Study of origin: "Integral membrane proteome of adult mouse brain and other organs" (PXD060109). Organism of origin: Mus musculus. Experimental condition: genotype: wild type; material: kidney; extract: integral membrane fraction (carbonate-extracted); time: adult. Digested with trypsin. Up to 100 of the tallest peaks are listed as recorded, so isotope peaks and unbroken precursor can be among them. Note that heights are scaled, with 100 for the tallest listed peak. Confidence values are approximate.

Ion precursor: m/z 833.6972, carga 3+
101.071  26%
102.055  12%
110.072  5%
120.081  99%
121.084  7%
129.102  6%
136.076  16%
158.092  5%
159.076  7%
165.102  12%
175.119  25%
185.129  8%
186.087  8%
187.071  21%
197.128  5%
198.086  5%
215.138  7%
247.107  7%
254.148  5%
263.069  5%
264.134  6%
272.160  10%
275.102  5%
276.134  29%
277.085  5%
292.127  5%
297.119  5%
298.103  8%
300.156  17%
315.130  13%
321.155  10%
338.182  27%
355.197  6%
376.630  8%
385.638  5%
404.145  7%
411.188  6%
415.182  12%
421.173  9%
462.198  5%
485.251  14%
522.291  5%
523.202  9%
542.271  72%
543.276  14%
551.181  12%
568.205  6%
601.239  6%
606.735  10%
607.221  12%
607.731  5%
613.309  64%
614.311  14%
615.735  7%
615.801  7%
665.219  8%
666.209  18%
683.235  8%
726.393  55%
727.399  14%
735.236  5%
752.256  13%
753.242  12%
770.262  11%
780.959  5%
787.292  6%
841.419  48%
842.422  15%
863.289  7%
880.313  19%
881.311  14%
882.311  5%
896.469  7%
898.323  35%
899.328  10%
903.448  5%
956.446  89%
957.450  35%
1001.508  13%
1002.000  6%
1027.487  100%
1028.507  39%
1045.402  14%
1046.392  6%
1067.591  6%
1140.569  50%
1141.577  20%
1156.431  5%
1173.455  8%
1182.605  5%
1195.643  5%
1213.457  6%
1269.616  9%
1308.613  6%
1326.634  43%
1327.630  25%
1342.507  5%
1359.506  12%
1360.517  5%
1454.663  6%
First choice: QYEM(ox)DSQFQGELADDLAGFYR [secure]
Modifications: oxidation on M4 | Formula: C109H155N27O39S | Calculated mass: 2498.0696 Da | Intensity explained: 82% | Bonds covered: 19 of 20 | Source protein: Aminopeptidase N (Anpep, P97449) | Position in protein: 175-195 | Organism: Mus musculus
Fragment assignments: 101.071 = a1; 102.055 = imm(E); 120.081 = imm(F); 121.084 = imm(F) iso1; 136.076 = imm(Y); 158.092 = y1-NH3; 159.076 = GE-CO internal; 175.119 = y1; 185.129 = LA internal; 186.087 = QG internal; 187.071 = GE internal; 263.069 = M(ox)D internal; 264.134 = a2; 275.102 = b2-NH3; 276.134 = QF internal; 277.085 = EM(ox) internal; 292.127 = b2; 297.119 = QGE-H2O internal; 300.156 = GEL internal; 315.130 = QGE internal; 321.155 = y2-NH3; 338.182 = y2; 404.145 = b3-NH3; 415.182 = LADD internal; 421.173 = b3; 462.198 = FQGE internal; 485.251 = y3; 542.271 = y4; 543.276 = y4 iso1; 551.181 = b4-NH3; 568.205 = b4; 613.309 = y5; 614.311 = y5 iso1; 665.219 = b5-H2O; 666.209 = b5-NH3; 683.235 = b5; 726.393 = y6; 727.399 = y6 iso1; 752.256 = b6-H2O; 753.242 = b6-NH3; 770.262 = b6; 841.419 = y7; 842.422 = y7 iso1; 880.313 = b7-H2O; 881.311 = b7-H2O iso1; 882.311 = b7-H2O iso2; 898.323 = b7; 899.328 = b7 iso1; 956.446 = y8; 957.450 = y8 iso1; 1027.487 = y9; 1045.402 = b8; 1140.569 = y10; 1141.577 = y10 iso1; 1156.431 = b9-NH3; 1173.455 = b9; 1213.457 = b10-NH3; 1269.616 = y11; 1308.613 = y12-H2O; 1326.634 = y12; 1327.630 = y12 iso1; 1359.506 = b11; 1360.517 = b11 iso1